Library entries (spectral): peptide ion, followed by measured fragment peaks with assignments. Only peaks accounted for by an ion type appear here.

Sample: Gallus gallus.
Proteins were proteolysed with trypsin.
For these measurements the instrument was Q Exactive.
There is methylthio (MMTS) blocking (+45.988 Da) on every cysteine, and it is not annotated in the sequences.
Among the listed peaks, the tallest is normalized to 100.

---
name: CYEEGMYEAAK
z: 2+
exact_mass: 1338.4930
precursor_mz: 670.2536
mzs: [102.054, 104.053, 122.010, 129.101, 130.084, 136.076, 147.112, 218.151, 285.073, 289.187, 313.068, 364.151, 418.233, 581.294, 769.355, 898.399, 1009.429, 1027.441]
intensities: [9, 16, 6, 57, 10, 55, 27, 9, 100, 14, 16, 6, 10, 14, 20, 17, 7, 22]
annotation: ["immonium E", "immonium M", "a1", "y1-H2O", "y1-NH3", "immonium Y", "y1", "y2", "a2", "y3", "b2", "YEA internal", "y4", "y5", "y7", "y8", "y9-H2O", "y9"]
ID confidence: 99%